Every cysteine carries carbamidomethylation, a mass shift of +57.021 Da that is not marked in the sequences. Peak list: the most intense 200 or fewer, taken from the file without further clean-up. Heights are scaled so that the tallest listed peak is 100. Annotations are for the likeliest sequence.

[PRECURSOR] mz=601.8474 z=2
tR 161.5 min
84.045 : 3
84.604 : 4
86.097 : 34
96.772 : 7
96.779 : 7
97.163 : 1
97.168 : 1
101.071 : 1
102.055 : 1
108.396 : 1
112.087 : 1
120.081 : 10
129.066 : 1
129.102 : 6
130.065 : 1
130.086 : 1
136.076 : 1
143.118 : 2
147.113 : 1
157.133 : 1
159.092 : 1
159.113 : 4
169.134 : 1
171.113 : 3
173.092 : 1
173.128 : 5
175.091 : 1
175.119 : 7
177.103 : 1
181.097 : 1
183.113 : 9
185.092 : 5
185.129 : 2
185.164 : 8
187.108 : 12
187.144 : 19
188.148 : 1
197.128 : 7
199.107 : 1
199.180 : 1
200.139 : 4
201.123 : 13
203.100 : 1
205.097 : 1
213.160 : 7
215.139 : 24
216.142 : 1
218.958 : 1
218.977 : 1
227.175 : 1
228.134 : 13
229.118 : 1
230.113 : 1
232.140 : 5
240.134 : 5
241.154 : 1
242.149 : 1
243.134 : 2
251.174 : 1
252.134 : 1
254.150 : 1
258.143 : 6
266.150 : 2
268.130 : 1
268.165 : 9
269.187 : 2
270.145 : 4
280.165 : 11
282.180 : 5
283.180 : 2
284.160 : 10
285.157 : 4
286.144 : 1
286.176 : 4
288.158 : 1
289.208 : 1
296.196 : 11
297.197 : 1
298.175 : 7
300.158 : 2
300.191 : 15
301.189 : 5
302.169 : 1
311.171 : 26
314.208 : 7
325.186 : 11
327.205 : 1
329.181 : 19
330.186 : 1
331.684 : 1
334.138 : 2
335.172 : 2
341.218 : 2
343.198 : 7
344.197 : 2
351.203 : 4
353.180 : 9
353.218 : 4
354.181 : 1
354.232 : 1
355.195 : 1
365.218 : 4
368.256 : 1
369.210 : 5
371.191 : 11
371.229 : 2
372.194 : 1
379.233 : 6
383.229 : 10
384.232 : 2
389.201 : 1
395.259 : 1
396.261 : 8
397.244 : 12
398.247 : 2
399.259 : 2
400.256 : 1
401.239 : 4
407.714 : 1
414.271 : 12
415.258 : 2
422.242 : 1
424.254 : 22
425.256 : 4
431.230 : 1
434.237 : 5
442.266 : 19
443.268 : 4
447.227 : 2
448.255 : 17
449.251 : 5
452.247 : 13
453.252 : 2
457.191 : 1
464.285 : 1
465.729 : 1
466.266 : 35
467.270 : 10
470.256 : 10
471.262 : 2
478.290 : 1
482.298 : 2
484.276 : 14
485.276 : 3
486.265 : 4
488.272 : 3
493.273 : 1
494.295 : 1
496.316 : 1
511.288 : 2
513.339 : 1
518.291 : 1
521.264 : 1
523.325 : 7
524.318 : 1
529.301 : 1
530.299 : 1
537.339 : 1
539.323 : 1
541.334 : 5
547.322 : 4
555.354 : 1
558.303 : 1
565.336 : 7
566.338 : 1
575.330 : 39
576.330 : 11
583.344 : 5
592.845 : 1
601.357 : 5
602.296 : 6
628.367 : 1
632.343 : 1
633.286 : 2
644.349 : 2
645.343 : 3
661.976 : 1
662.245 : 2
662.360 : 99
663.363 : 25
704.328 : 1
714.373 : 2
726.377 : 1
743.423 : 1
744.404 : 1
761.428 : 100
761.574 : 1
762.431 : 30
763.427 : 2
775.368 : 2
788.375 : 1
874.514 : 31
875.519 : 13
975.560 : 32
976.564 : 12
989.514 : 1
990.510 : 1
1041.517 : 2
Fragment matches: y1 +R (175.119) | y2 +G (232.140) | y5 +PFV (575.330) | y6 +S (662.360) | y6 2+ (331.684) | y7 +V (761.428) | y8 +L (874.514) | y9 +T (975.560) | b2 +AG (129.066) | b3 +V (228.134) | b4 +T (329.181) | b5 +L (442.266) | b6 +V (541.334) | b7 +S (628.367) | y5-NH3 (558.303) | y6-H2O (644.349) | y7-H2O (743.423) | y7-NH3 (744.404) | y10-NH3 2+ (529.301) | b4-H2O (311.171) | b5-H2O (424.254) | b6-H2O (523.325) | a2 (101.071) | a3 (200.139) | a4 (301.189) | a5 (414.271) | a6 (513.339) | precursor-H2O 2+ (592.845) | internal VS-CO (159.113) | internal VT-CO (173.128) | internal VT-H2O (183.113) | internal SP (185.092) | internal LV-CO (185.164) | internal VS (187.108) | internal TL-CO (187.144) | internal TL-H2O (197.128) | internal VT (201.123) | internal LV (213.160) | internal TL (215.139) | internal GVT-H2O (240.134) | internal GVT (258.143) | internal VSP-H2O (266.150) | internal LVS-H2O (282.180) | internal VSP (284.160) | internal VTL-H2O (296.196) | internal LVS (300.191) | internal VTL (314.208) | internal PFV (344.197) | internal GVTL (371.229) | internal LVSP (397.244) | internal TLVS (401.239) | internal VSPF (431.230) | immonium L/I (86.097) | immonium R-NH3 (112.087) | immonium F (120.081) | internal TL-CO iso1 (188.148) | internal TL iso1 (216.142) | internal VTL-H2O iso1 (297.197) | b4 iso1 (330.186) | internal LVSP iso1 (398.247) | b5-H2O iso1 (425.256) | b5 iso1 (443.268) | y5 iso1 (576.330) | y6 iso1 (663.363) | y7 iso1 (762.431) | y8 iso1 (875.519) | y9 iso1 (976.564)
What it could be:
* AGVTLVSPFVGR	almost certain
Monoisotopic mass: 1201.6819 Da; Intensity explained: 66%; Termini: one end was not made by the enzyme; Order not shown by the fragments: A1-G2, P8-V10

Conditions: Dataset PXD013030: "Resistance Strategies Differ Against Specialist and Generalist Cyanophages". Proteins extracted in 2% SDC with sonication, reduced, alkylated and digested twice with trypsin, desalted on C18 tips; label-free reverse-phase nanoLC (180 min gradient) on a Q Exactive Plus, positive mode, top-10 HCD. Recorded for this sample: organism: Synechococcus; treatment: cyanophage infection. The protein sample was treated with trypsin for digestion. Fragmentation was done with HCD.